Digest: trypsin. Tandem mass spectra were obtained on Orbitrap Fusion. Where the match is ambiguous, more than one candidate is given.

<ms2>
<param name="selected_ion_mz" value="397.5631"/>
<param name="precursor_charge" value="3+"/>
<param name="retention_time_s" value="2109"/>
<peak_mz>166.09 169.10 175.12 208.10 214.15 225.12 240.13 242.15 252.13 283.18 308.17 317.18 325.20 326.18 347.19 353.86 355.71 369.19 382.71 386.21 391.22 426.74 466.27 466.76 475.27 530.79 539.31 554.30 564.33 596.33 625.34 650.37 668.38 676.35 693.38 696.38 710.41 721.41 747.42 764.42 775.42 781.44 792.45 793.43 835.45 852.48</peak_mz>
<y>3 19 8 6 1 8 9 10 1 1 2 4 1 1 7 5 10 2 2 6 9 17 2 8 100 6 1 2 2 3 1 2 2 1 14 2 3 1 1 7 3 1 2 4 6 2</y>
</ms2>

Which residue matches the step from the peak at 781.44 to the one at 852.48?
Peak-to-peak difference 71.04; matches alanine (A), residue mass 71.04.

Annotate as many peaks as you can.
175.12	y1
386.21	y3
710.41	y6
355.71	y6^2
781.44	y7
391.22	y7^2
852.48	y8
426.74	y8^2
475.27	y9^2
317.18	y9^3
242.15	b2
369.19	y3-17
596.33	y5-17
693.38	y6-17
347.19	y6-17^2
764.42	y7-17
382.71	y7-17^2
835.45	y8-17
466.76	y9-17^2
530.79	y10-17^2
225.12	b2-17
214.15	a2
169.10	PA internal
240.13	PAA internal
325.20	PAR internal
564.33	PAAPAR internal

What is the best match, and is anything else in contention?
IQPAAPARPNR (firm)